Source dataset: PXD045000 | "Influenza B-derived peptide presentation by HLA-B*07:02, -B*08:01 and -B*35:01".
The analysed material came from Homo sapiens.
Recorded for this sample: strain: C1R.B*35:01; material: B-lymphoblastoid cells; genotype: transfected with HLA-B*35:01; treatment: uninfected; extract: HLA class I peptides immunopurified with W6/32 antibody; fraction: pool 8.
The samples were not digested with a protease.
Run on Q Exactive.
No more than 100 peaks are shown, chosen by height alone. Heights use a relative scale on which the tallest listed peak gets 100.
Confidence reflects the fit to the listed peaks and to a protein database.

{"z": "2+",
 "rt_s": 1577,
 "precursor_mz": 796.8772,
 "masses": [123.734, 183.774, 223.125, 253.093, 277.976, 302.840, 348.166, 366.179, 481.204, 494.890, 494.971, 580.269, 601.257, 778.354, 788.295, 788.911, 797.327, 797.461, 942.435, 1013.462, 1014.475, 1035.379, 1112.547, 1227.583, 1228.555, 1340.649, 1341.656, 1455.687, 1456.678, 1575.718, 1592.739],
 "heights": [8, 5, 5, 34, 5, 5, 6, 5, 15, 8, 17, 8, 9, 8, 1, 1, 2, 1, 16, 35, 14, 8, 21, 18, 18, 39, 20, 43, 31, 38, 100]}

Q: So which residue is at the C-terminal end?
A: D (aspartate).

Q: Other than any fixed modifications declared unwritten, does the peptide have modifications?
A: No reportable modification.

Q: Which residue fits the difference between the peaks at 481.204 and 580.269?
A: Spacing 99.065 -> valine (V), residue mass 99.068.

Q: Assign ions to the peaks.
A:
601.257  y6
942.435  y9 +NAR
1013.462  y10 +A
1112.547  y11 +V
1227.583  y12 +D
1340.649  y13 +L
1455.687  y14 +D
253.093  b2 +HD
366.179  b3 +L
481.204  b4 +D
580.269  b5 +V
348.166  b3-H2O
1592.739  precursor
1341.656  y13 isotope

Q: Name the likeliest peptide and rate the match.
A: HDLDVANARPQGGQD
P(correct): 0.99

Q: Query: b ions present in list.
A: b2, b3, b4 and b5.